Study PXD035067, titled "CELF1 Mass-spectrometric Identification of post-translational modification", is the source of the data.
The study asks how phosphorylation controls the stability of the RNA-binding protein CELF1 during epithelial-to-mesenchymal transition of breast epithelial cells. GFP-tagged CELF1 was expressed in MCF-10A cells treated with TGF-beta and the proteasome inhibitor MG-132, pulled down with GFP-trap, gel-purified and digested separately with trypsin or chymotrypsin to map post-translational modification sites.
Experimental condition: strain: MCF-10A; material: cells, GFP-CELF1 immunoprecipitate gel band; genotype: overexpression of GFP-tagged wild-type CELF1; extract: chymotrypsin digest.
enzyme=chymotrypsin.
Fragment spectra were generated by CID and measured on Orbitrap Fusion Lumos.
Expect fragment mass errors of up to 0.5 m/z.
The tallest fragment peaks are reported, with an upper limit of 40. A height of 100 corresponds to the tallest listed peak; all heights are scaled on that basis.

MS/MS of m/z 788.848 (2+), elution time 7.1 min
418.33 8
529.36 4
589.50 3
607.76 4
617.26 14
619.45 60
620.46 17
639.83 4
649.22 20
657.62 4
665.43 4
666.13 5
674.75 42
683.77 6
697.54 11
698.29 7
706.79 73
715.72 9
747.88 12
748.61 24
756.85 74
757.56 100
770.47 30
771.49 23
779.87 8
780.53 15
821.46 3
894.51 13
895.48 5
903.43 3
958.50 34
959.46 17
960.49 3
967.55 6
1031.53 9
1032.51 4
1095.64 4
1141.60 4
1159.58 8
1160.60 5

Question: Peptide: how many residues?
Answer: Length: 12 residues.

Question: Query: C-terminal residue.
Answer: Residue: phenylalanine (F).

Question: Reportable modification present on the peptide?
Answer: Yes, report oxidation on M7.

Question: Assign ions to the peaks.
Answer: 418.33: y3+, 529.36: y4-NH3+, 619.45: b5+, 620.46: b5+ isotope, 649.22: b10++, 674.75: y5+, 706.79: b11++, 779.87: precursor-H2O++, 821.46: y6+, 903.43: b7+, 958.50: y7+, 959.46: y7+ isotope, 1031.53: b8+, 1032.51: b8+ isotope, 1141.60: b9-H2O+, 1159.58: b9+, 1160.60: b9+ isotope

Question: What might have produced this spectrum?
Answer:
1) SRYPDHM(+15.99)KQHDF 99%

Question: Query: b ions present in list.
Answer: b5, b7, b8, b9, b10 and b11.

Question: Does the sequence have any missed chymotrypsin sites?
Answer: Zero.

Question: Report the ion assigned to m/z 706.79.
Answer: The ion observed at m/z 706.79 is b11++. It represents the first 11 residues (SRYPDHMKQHD), charge 2+.

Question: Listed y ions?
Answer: y3, y5, y6 and y7.